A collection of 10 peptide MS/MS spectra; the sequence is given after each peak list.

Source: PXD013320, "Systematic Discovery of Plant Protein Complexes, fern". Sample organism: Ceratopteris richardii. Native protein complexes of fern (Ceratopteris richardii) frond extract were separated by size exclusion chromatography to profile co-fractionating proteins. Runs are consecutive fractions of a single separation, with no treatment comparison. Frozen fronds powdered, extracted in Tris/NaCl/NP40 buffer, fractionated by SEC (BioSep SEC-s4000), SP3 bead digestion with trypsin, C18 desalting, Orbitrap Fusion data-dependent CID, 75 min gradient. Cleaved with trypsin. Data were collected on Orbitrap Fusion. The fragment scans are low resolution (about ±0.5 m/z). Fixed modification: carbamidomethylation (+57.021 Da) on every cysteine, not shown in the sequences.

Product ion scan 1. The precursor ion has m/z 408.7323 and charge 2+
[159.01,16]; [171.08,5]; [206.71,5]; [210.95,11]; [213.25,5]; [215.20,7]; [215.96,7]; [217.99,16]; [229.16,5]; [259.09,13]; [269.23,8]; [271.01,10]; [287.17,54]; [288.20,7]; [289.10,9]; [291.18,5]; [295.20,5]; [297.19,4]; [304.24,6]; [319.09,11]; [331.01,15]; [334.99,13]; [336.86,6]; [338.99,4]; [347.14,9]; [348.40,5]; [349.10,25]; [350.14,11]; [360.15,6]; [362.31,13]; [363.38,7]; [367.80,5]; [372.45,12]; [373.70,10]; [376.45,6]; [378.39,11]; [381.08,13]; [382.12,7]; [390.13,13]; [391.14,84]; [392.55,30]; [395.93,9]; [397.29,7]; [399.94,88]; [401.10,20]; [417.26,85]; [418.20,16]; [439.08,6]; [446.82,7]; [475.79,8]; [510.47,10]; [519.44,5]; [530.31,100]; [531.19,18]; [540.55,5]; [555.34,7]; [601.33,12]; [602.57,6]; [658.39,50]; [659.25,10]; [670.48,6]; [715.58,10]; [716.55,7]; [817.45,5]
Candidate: TGGAIGAAAK
How sure: 99%
Fragment ions:
217.99 y(2)
289.10 y(3)
360.15 y(4)
417.26 y(5)
530.31 y(6)
601.33 y(7)
658.39 y(8)
159.01 b(2)
215.96 b(3)
287.17 b(4)
259.09 a(4)
399.94 parent-H2O(2+)
418.20 y(5) 13C
531.19 y(6) 13C
659.25 y(8) 13C

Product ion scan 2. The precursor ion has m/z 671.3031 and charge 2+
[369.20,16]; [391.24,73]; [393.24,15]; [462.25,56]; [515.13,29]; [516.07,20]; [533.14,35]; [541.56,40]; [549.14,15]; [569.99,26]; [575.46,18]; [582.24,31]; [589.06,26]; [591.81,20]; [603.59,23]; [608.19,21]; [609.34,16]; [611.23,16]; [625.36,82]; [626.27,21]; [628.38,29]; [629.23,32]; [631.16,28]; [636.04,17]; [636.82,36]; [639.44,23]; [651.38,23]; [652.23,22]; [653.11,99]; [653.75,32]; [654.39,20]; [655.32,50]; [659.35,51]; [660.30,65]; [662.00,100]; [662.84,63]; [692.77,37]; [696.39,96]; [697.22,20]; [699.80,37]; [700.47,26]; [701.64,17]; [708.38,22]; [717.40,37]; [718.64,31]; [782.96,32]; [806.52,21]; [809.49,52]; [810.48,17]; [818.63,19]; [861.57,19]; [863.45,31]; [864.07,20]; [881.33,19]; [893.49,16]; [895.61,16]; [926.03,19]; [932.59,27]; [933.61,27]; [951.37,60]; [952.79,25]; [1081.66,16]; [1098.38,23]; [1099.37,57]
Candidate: SDNSELAYAM(+15.99)PK
How sure: 99%
Fragment ions:
391.24 y(3)
462.25 y(4)
625.36 y(5)
696.39 y(6)
809.49 y(7)
533.14 b(5)
717.40 b(7)
951.37 b(9)
1098.38 b(10)
515.13 b(5)-H2O
626.27 y(5) 13C
697.22 y(6) 13C
810.48 y(7) 13C

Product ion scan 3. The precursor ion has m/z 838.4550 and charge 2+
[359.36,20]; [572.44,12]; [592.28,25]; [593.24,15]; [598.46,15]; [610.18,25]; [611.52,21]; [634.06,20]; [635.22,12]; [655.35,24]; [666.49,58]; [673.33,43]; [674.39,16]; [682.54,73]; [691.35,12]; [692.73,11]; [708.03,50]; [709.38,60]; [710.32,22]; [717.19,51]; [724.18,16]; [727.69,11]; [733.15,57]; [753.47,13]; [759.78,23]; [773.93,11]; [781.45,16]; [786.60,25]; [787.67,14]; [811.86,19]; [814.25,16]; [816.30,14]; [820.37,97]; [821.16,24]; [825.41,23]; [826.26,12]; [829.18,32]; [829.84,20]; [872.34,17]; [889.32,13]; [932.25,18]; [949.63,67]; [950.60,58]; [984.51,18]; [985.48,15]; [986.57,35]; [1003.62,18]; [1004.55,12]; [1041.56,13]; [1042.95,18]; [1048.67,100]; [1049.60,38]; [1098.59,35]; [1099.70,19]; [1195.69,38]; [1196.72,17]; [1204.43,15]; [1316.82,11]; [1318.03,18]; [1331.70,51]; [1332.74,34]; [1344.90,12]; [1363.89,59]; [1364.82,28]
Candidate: ENTPSVVYITNLAVR
How sure: 99%
Fragment ions:
572.44 y(5)
673.33 y(6)
786.60 y(7)
949.63 y(8)
1048.67 y(9)
666.49 y(12)(2+)
717.19 y(13)(2+)
773.93 y(14)(2+)
1003.62 b(9)
655.35 y(6)-H2O
610.18 b(6)-H2O
709.38 b(7)-H2O
872.34 b(8)-H2O
1331.70 y(12) or b(12)
829.18 parent-H2O(2+)
674.39 y(6) 13C
787.67 y(7) 13C
1004.55 b(9) 13C
1049.60 y(9) 13C

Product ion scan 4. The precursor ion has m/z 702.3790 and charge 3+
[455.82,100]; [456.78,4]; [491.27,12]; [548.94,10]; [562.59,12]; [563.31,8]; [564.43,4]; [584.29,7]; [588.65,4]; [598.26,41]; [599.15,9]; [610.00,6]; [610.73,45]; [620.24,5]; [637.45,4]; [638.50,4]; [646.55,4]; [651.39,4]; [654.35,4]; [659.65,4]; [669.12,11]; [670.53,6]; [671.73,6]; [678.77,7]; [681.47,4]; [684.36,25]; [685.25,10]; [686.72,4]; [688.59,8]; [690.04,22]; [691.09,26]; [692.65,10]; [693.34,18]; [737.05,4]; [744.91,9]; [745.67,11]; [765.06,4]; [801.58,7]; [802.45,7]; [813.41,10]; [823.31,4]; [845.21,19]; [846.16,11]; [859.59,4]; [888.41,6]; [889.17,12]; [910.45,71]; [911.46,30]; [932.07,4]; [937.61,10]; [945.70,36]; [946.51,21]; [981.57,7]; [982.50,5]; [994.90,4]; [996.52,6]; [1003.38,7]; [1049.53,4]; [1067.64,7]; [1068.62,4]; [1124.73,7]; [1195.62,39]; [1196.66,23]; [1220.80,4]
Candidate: KPLTIEDVEVAPPQQGEVR
How sure: 90%
Fragment ions:
813.41 y(7)
910.45 y(8)
455.82 y(8)(2+)
981.57 y(9)
491.27 y(9)(2+)
1124.73 b(10)
1195.62 b(11)
598.26 b(11)(2+)
911.46 y(8) 13C
982.50 y(9) 13C
1196.66 b(11) 13C

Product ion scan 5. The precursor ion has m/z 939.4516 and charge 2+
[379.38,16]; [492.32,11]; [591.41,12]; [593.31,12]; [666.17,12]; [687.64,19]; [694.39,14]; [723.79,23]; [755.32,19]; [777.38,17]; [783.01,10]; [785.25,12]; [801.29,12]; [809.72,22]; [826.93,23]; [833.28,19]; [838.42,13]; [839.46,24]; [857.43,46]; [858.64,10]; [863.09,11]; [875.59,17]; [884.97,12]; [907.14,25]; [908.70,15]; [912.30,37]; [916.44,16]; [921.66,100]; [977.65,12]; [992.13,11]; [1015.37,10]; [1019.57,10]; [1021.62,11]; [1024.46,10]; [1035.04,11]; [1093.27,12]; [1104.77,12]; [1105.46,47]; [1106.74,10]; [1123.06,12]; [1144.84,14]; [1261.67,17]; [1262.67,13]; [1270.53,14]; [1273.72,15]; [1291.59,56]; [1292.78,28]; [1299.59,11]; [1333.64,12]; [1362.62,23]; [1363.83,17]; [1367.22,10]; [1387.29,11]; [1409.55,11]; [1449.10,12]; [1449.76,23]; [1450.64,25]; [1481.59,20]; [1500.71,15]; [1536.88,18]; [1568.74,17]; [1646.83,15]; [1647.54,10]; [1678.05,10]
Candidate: IVESSAGETM(+15.99)YTTLFGR
How sure: 99%
Fragment ions:
379.38 y(3)
492.32 y(4)
593.31 y(5)
694.39 y(6)
857.43 y(7)
1105.46 y(9)
1291.59 y(11)
1362.62 y(12)
1449.76 y(13)
1536.88 y(14)
833.28 y(15)(2+)
1021.62 b(10)
1646.83 b(15)
839.46 y(7)-H2O
755.32 b(8)-H2O
1481.59 b(14)-H2O
1292.78 y(11) 13C
1450.64 y(13) 13C

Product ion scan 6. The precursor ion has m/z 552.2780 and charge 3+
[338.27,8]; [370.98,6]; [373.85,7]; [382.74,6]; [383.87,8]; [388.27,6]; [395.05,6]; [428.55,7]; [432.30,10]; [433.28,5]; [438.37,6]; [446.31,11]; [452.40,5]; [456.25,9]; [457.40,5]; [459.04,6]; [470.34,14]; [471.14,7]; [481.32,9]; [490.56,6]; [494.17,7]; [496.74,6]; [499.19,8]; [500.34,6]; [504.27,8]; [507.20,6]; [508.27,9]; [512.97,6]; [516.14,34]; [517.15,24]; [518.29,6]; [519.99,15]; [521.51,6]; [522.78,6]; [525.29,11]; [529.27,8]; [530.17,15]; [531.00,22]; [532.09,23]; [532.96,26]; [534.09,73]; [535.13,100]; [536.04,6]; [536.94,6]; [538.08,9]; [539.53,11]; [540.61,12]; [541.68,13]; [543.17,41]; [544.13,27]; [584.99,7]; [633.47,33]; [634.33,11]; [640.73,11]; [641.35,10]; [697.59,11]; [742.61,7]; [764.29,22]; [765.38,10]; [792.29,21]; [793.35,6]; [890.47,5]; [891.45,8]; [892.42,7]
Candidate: IEEYGAEVFELLDK
How sure: 90%
Fragment ions:
764.29 y(6)
432.30 y(7)(2+)
496.74 y(8)(2+)
532.09 y(9)(2+)
535.13 b(4)
792.29 b(7)
891.45 b(8)
446.31 b(8)(2+)
519.99 b(9)(2+)
640.73 b(11)(2+)
633.47 y(11)-H2O(2+)
536.04 b(4) 13C
765.38 y(6) 13C
793.35 b(7) 13C

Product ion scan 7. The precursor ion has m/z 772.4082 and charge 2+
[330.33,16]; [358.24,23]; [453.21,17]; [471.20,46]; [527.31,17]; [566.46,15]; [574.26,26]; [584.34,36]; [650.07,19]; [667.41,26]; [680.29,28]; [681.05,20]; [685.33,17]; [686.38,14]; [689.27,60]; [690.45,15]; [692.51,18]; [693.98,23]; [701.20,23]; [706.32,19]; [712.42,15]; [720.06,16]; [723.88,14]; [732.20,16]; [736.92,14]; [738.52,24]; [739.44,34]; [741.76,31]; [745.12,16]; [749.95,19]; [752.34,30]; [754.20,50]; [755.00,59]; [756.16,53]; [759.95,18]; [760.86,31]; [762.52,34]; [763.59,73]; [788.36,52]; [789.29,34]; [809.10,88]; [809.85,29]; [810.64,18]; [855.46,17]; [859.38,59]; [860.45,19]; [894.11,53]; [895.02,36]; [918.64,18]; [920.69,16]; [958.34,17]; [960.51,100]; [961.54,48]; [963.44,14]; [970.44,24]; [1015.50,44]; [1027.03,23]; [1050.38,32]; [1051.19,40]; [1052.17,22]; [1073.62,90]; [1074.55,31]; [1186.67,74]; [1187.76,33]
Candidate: SGGGVIITAVDGGGNAAK
How sure: 90%
Fragment ions:
574.26 y(7)
689.27 y(8)
788.36 y(9)
859.38 y(10)
960.51 y(11)
1073.62 y(12)
1186.67 y(13)
358.24 b(5)
471.20 b(6)
584.34 b(7)
685.33 b(8)
855.46 b(10)
970.44 b(11)
453.21 b(6)-H2O
667.41 b(8)-H2O
763.59 parent-H2O(2+)
690.45 y(8) 13C
789.29 y(9) 13C
860.45 y(10) 13C
961.54 y(11) 13C
1074.55 y(12) 13C
1187.76 y(13) 13C

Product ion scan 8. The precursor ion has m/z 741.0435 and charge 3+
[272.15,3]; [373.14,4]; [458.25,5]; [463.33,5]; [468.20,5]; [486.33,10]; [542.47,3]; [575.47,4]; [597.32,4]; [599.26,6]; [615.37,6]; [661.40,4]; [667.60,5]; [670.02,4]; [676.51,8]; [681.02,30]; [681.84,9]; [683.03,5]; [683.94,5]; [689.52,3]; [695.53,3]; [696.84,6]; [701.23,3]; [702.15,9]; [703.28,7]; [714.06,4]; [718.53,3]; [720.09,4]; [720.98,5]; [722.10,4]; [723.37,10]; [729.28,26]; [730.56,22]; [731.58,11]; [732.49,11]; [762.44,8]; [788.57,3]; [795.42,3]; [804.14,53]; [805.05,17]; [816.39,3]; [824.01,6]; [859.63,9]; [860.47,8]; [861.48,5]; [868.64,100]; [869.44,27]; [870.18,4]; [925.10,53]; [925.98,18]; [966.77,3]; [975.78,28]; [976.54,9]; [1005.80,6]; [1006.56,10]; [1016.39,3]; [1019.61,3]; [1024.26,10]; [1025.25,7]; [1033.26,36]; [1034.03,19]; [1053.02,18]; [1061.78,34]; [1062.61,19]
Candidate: VGDTLEFVYNSAHNVVEVTK
How sure: 99%
Fragment ions:
575.47 y(5)
788.57 y(7)
542.47 y(10)(2+)
599.26 y(11)(2+)
681.02 y(12)(2+)
730.56 y(13)(2+)
804.14 y(14)(2+)
868.64 y(15)(2+)
925.10 y(16)(2+)
975.78 y(17)(2+)
1033.26 y(18)(2+)
1061.78 y(19)(2+)
272.15 b(3)
373.14 b(4)
486.33 b(5)
615.37 b(6)
762.44 b(7)
824.01 b(15)(2+)
468.20 b(5)-H2O
597.32 b(6)-H2O
1006.56 b(9)-H2O
1024.26 b(9) or y(18)-H2O(2+)

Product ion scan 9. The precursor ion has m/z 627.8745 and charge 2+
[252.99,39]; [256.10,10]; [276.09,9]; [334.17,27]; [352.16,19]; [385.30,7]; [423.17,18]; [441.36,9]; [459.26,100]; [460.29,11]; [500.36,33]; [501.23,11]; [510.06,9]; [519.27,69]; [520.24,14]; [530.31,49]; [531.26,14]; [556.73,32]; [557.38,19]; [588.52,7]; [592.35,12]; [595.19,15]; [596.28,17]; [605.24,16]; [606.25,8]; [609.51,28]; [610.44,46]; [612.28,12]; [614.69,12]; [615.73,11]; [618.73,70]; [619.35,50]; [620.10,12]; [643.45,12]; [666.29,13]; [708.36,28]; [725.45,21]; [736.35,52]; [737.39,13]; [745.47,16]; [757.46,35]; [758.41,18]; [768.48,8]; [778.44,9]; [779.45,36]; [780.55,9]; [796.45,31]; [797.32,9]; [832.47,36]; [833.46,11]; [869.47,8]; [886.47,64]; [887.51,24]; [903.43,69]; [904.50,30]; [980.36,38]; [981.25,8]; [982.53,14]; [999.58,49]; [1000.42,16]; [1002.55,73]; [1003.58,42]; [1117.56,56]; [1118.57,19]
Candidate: AAILENLAPSKK
How sure: 99%
Fragment ions:
459.26 y(4)
530.31 y(5)
643.45 y(6)
757.46 y(7)
886.47 y(8)
999.58 y(9)
500.36 y(9)(2+)
556.73 y(10)(2+)
592.35 y(11)(2+)
256.10 b(3)
612.28 b(6)
725.45 b(7)
796.45 b(8)
869.47 y(8)-NH3
982.53 y(9)-NH3
708.36 b(7)-NH3
778.44 b(8)-H2O
779.45 b(8)-NH3
768.48 a(8)
618.73 parent-H2O(2+)
460.29 y(4) 13C
531.26 y(5) 13C
758.41 y(7) 13C
780.55 b(8)-NH3 13C
797.32 b(8) 13C
887.51 y(8) 13C
1000.42 y(9) 13C

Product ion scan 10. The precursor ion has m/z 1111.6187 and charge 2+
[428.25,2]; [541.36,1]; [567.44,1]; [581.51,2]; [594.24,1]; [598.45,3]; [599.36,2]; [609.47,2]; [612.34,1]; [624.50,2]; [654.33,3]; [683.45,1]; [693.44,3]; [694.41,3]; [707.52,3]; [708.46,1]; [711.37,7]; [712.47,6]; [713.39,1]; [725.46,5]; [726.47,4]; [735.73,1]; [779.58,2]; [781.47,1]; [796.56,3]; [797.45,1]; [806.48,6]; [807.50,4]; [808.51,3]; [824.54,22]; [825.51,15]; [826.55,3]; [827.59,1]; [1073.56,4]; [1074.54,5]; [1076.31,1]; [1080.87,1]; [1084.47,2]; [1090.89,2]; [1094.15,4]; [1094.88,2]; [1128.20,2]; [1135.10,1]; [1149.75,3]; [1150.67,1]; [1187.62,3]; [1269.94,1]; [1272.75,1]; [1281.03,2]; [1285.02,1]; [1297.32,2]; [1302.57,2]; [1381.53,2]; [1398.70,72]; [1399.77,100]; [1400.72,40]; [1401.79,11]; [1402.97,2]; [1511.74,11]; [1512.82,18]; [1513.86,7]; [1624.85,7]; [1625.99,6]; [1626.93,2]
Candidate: AVGVTGLLIPDLPLEETETVR
How sure: 90%
Fragment ions:
1073.56 y(9)
1398.70 y(12)
1511.74 y(13)
1624.85 y(14)
598.45 b(7)
711.37 b(8)
824.54 b(9)
1149.75 b(12)
693.44 b(8)-H2O
806.48 b(9)-H2O
796.56 a(9)
825.51 b(9) 13C
1150.67 b(12) 13C
1625.99 y(14) 13C